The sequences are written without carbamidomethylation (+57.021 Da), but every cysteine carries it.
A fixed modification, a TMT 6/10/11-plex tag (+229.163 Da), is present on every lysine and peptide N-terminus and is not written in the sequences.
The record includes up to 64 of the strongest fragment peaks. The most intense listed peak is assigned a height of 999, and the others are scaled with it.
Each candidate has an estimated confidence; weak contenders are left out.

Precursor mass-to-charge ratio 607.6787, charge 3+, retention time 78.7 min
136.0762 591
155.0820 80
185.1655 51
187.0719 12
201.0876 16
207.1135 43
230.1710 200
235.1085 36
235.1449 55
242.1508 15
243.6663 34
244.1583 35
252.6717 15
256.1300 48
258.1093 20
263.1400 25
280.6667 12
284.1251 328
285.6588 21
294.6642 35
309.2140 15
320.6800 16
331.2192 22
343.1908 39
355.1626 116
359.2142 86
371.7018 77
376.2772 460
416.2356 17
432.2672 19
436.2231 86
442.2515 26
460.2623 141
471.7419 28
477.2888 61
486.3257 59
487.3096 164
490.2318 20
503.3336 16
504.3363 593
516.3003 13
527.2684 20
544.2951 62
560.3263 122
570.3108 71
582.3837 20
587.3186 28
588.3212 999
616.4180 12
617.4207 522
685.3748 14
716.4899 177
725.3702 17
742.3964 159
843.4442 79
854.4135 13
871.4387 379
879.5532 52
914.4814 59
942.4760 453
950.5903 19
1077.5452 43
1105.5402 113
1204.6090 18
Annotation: imm Y at 136.0762, PG internal at 155.0820, GE internal at 187.0719, EA internal at 201.0876, AY-CO internal at 207.1135, intact tag at 230.1710, AY internal at 235.1085, YV-CO internal at 235.1449, IQ internal at 242.1508, y2-NH3++ at 244.1583, y2++ at 252.6717, GEA internal at 258.1093, YV internal at 263.1400, PGE internal at 284.1251, y3++ at 309.2140, a1 at 331.2192, PGEA internal at 355.1626, b1 at 359.2142, y1 at 376.2772, a2 at 432.2672, b2-H2O at 442.2515, b2 at 460.2623, y2-H2O at 486.3257, y2-NH3 at 487.3096, y2 at 504.3363, a3 at 560.3263, b3-H2O at 570.3108, b3 at 588.3212, y3 at 617.4207, b4 at 685.3748, y4 at 716.4899, b5-NH3 at 725.3702, b5 at 742.3964, a6 at 843.4442, b6-NH3 at 854.4135, b6 at 871.4387, y5 at 879.5532, a7 at 914.4814, b7 at 942.4760, y6 at 950.5903, a8 at 1077.5452, b8 at 1105.5402, b9 at 1204.6090
Call: ETQPGEAYVIQK (prob. 0.99)
Calculated mass: 1820.0086 Da; Matched intensity: 90%; Bond coverage: 11 of 11; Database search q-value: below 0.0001; Protein's organism: Mus musculus; Neutral mass: 1820.014 Da

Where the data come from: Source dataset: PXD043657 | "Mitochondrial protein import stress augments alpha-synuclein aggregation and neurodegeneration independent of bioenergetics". Species of origin: Mus musculus. Recorded for this sample: material: spinal cord, Triton X-100 insoluble fraction; extract: 0.5% Triton X-100 insoluble fraction. Digested with trypsin. The spectra were recorded on Orbitrap Fusion Lumos.